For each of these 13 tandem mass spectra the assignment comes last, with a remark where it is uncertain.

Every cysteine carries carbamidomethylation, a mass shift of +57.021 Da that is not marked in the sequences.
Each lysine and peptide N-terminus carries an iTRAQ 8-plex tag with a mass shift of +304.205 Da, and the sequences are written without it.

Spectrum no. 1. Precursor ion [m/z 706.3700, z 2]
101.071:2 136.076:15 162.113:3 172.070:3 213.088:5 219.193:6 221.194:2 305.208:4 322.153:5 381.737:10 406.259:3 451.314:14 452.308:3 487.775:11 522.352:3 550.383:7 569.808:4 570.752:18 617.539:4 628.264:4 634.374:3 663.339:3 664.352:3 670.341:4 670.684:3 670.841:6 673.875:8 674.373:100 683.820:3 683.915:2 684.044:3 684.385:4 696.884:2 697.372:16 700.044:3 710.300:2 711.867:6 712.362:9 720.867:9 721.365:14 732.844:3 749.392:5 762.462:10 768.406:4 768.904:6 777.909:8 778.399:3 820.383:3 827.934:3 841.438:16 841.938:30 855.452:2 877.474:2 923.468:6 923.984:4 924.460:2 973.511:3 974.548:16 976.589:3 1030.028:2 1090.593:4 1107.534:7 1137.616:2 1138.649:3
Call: unidentified

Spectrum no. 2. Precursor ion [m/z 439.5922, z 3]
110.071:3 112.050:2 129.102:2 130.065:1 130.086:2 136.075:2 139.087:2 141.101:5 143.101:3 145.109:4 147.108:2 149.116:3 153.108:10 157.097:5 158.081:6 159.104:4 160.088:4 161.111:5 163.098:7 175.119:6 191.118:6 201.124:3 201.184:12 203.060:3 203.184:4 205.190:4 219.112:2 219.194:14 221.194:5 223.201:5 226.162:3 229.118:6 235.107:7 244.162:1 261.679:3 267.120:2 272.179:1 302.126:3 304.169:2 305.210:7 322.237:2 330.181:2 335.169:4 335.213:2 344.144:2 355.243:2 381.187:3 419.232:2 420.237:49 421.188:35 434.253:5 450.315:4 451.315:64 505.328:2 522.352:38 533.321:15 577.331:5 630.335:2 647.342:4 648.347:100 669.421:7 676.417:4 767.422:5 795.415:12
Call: no peptide assigned

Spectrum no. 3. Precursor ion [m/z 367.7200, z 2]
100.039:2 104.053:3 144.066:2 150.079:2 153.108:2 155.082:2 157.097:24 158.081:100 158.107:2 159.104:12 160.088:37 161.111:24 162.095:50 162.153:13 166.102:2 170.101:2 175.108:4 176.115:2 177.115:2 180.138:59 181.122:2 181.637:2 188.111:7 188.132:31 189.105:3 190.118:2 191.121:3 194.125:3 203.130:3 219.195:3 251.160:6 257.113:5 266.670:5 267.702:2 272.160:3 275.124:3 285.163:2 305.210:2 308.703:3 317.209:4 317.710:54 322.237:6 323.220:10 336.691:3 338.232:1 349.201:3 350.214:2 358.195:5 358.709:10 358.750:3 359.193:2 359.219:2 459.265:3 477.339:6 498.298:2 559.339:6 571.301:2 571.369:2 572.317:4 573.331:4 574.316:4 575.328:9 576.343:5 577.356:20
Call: unidentified

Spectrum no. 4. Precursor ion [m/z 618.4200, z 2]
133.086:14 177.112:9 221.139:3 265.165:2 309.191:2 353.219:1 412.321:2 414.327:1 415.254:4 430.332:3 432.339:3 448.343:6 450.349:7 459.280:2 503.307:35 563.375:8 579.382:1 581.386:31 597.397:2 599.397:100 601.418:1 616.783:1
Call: unassigned

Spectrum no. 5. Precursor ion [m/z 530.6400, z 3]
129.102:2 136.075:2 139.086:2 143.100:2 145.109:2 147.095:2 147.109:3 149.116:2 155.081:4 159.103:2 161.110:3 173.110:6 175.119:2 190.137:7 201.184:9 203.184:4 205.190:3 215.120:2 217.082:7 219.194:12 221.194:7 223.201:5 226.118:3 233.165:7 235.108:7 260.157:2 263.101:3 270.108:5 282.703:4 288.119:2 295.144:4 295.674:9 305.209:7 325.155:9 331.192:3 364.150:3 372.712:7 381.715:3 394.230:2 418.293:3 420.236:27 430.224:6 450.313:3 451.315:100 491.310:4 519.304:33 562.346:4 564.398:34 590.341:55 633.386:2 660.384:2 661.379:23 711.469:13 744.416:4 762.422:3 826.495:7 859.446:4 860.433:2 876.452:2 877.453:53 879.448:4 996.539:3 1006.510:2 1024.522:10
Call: no peptide assigned

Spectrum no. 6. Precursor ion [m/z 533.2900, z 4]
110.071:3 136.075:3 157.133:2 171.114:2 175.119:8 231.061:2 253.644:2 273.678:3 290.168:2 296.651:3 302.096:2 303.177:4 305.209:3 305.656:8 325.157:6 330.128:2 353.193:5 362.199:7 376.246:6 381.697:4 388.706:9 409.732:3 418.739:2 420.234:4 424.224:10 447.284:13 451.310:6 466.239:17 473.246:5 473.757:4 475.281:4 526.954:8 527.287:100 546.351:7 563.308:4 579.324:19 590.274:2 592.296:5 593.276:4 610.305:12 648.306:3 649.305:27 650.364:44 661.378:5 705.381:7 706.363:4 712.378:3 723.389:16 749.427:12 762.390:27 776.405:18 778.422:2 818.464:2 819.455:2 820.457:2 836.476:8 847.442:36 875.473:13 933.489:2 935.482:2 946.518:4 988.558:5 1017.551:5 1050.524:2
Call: unidentified

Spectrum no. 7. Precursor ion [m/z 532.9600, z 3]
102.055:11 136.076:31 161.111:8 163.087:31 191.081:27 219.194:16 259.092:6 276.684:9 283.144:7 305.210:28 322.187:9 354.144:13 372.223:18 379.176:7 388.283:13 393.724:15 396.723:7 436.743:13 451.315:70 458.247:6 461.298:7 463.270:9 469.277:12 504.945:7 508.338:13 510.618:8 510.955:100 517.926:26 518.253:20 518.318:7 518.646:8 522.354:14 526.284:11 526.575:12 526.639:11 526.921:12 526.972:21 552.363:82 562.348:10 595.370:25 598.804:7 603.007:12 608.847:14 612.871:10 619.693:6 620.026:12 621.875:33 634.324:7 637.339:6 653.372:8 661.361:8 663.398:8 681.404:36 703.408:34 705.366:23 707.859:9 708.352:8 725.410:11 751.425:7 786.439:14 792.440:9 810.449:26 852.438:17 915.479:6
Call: no reliable match

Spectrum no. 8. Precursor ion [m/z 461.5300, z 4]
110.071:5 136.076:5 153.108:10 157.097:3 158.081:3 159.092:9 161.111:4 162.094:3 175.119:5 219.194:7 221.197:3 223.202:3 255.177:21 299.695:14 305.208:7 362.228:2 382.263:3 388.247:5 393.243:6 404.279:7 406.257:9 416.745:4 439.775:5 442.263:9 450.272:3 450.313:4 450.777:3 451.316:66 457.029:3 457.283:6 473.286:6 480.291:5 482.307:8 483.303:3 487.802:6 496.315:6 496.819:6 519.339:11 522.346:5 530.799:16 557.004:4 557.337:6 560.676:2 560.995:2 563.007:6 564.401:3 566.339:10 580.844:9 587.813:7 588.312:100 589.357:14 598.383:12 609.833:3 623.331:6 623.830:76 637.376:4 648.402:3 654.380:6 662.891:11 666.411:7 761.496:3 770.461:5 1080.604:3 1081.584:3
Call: TIFWLDKRR
P(correct): 85%
Next best: none
Peak annotations: 255.177 y3+++ | 589.357 y6++ | 662.891 y7++ | 519.339 b2 | 580.844 y6-NH3++ | 159.092 immonium W | 442.263 y7+++ | 406.257 b1 | 666.411 b3 | 457.283 precursor-H2O++++ 13C | 654.380 y7-NH3++ | 487.802 y5-NH3++ | 557.337 b8+++ 13C | 393.243 y6+++ | 496.819 y5++ 13C | 496.315 y5++ | 175.119 y1 | 439.775 y4++ | 557.004 b8+++ | 382.263 y3++ | 1080.604 b6 | 457.029 precursor-H2O++++ | 648.402 b3-H2O

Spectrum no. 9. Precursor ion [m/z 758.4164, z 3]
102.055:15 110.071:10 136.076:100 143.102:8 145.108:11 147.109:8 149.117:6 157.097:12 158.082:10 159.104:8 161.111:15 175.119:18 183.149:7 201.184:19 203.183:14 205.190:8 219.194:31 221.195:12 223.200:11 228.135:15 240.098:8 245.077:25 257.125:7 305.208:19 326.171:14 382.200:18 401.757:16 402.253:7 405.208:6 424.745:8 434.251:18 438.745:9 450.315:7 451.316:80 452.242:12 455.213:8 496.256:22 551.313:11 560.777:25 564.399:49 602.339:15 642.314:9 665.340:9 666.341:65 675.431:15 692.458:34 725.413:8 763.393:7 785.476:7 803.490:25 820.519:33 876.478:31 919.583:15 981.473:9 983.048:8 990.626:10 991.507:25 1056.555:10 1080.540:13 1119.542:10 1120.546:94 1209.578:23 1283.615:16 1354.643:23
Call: M[Oxidation]VDPLSDMVIISNSK
P(correct): 85%
Next best: none
Peak annotations: 451.316 y1 | 666.341 b3 | 876.478 b5 | 1209.578 b8 | 602.339 b3-CH4SO | 452.242 b1 | 551.313 b2 | 763.393 b4

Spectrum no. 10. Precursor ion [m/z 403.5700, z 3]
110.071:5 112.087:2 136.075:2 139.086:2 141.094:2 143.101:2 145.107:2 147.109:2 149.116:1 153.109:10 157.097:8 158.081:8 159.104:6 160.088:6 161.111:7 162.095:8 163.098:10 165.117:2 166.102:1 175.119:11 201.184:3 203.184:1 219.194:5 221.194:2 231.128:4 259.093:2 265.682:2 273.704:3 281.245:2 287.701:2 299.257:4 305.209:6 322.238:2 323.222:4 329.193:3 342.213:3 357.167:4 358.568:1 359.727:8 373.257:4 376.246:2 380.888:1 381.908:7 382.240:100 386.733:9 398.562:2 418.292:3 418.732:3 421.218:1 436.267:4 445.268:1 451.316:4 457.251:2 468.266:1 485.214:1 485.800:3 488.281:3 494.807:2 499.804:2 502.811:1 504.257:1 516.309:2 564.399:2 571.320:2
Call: LRM[Oxidation]DVVR
P(correct): 65%
Next best: none
Peak annotations: 382.240 precursor-CH4SO+++ | 175.119 y1 | 305.209 whole tag | 373.257 y3 | 418.732 b4++ | 488.281 y4 | 418.292 b1 | 571.320 y5-CH4SO | 287.701 b2++ | 112.087 immonium R-NH3 | 468.266 b5++

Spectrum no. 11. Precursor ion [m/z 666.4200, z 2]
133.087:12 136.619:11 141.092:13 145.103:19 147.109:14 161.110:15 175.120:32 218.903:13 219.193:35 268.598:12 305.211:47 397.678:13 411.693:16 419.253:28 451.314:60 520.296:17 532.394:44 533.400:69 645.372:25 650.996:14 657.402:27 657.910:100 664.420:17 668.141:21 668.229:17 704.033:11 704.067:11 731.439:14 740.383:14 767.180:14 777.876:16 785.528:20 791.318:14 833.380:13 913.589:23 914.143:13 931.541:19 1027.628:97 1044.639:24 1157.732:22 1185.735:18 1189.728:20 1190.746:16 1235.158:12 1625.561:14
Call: NQAISLILR
P(correct): 85%
Next best: none
Peak annotations: 657.910 precursor-NH3++ | 175.120 y1 | 419.253 b1 | 1044.639 b7 | 913.589 y8 | 1157.732 b8 | 785.528 y7 | 731.439 b4

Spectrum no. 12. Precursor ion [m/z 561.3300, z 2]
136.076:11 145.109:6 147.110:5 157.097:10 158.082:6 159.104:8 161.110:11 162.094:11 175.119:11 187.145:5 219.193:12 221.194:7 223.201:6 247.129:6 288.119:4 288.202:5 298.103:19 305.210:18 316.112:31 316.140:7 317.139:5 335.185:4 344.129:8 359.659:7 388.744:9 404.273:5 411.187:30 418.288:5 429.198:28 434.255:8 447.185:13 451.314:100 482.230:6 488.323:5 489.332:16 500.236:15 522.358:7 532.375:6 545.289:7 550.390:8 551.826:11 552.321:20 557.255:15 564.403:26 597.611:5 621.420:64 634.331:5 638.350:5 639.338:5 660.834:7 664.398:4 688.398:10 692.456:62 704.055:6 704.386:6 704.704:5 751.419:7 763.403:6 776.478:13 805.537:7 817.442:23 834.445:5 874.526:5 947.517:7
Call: EAESLLR
P(correct): 35%
Next best: none
Peak annotations: 552.321 precursor-H2O++ | 305.210 whole tag | 175.119 y1 | 688.398 y6 | 434.255 b1 | 947.517 b6 | 634.331 b3 | 834.445 b5 | 488.323 y4 | 288.202 y2

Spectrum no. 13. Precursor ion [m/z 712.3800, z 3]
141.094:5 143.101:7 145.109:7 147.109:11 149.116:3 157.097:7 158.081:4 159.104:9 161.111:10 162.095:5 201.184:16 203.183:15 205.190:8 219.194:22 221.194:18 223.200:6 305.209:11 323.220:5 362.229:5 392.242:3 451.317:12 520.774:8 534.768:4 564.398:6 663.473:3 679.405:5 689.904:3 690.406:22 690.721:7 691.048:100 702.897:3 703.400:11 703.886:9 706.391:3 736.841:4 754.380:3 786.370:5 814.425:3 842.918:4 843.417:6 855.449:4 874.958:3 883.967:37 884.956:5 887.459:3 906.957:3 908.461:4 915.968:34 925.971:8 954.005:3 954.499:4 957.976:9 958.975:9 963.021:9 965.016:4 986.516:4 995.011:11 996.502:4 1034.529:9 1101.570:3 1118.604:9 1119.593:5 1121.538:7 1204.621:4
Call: GFSGGSRDM[Oxidation]AGEVLK
P(correct): 35%
Next best: none
Peak annotations: 691.048 precursor-CH4SO+++ | 451.317 y1 | 305.209 whole tag | 564.398 y2 | 843.417 b14++ 13C | 362.229 b1 | 786.370 b13++ | 534.768 b8++ | 842.918 b14++ | 736.841 b12++ | 706.391 precursor-H2O+++ | 887.459 y14++ | 663.473 y3

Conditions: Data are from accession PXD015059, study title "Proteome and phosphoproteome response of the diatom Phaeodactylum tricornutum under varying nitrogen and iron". This sample is of Phaeodactylum tricornutum origin. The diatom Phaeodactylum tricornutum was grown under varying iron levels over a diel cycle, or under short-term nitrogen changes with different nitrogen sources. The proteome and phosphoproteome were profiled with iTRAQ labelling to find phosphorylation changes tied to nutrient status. Proteins were proteolysed with trypsin. Spectra were acquired on LTQ Orbitrap Velos.